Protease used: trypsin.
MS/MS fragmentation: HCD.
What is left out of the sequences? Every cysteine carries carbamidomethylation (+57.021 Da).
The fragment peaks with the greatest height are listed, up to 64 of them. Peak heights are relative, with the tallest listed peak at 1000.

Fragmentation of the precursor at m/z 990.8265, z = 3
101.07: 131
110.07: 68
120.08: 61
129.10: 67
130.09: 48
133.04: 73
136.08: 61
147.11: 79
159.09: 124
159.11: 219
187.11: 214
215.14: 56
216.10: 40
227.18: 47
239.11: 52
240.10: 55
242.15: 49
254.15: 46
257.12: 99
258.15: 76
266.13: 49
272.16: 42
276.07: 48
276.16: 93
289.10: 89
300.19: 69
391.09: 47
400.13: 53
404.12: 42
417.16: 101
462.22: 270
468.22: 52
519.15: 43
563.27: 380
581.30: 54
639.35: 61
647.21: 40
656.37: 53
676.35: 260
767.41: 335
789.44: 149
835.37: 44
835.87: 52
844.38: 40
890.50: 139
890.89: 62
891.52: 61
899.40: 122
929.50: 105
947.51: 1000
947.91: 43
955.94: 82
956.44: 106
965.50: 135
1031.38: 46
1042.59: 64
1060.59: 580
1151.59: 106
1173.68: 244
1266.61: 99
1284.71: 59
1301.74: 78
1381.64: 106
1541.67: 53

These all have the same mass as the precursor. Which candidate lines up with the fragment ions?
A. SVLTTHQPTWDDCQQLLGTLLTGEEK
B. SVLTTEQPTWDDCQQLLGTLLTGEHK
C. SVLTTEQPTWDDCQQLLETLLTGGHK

Answer: A
Totals of matched b and y ions: 22 for A, 3 for B and 3 for C.

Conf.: 99%
Assigned peaks: immonium Q = 101.07 | immonium H = 110.07 | y1-H2O = 129.10 | y1-NH3 = 130.09 | immonium C(cam) = 133.04 | y1 = 147.11 | immonium W = 159.09 | a2 = 159.11 | b2 = 187.11 | int(LT) = 215.14 | int(LL) = 227.18 | int(TH) = 239.11 | int(QL) = 242.15 | int(LGT-H2O) = 254.15 | int(QQ) = 257.12 | y2-H2O = 258.15 | int(HQ) = 266.13 | int(LGT) = 272.16 | int(DC) = 276.07 | y2 = 276.16 | int(CQ) = 289.10 | b3 = 300.19 | int(DDC) = 391.09 | int(CQQ) = 417.16 | y4 = 462.22 | int(TTHQ) = 468.22 | int(DDCQ) = 519.15 | y5 = 563.27 | b6 = 639.35 | y6 = 676.35 | b7 = 767.41 | y7 = 789.44 | b14^2 = 835.37 | b14^2+i = 835.87 | b15-NH3^2 = 890.89 | b15^2 = 899.40 | y9-H2O = 929.50 | y9 = 947.51 | b16^2 = 955.94 | b16^2+i = 956.44 | b9 = 965.50 | y10-H2O = 1042.59 | y10 = 1060.59 | b10 = 1151.59 | y11 = 1173.68 | b11 = 1266.61 | y12-NH3 = 1284.71 | y12 = 1301.74 | b12 = 1381.64 | b13 = 1541.67